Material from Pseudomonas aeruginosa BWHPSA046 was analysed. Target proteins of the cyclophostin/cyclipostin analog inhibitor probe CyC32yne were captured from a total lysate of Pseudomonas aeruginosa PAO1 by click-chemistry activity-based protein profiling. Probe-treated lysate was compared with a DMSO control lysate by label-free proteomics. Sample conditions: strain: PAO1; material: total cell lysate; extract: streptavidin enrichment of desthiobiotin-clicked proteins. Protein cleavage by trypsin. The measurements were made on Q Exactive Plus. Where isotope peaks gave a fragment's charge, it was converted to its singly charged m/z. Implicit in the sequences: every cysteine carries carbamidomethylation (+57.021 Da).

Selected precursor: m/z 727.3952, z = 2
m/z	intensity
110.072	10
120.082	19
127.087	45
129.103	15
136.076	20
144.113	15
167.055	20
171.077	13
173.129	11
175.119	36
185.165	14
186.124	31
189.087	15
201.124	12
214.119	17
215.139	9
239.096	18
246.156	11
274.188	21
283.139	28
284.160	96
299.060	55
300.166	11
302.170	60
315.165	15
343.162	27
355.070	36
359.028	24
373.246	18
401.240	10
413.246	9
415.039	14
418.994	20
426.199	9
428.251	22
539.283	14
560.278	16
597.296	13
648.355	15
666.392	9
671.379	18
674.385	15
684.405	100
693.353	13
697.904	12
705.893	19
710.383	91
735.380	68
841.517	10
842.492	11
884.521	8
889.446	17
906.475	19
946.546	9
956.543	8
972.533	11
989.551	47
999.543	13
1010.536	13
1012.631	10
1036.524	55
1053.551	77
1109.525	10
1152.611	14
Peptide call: TSLVFK[Carbamyl]SM[Oxidation]QVVR [90%]
Monoisotopic mass: 1452.7759 Da
Error: -0.0 ppm
Share of listed intensity explained: 40%
Backbone bonds with an ion: 8 of 11
Order not shown by the fragments: T1-S2, M8-V10
Fragment matches: 120.082 [immonium F], 171.077 [b2-H2O], 175.119 [y1], 189.087 [b2], 274.188 [y2], 284.160 [b3-H2O], 302.170 [b3], 373.246 [a4], 401.240 [b4], 648.355 [y5], 671.379 [y6-CH4SO], 735.380 [y6], 889.446 [y7-NH3], 906.475 [y7], 989.551 [y8-CH4SO], 1036.524 [y8-NH3], 1053.551 [y8], 1152.611 [y9]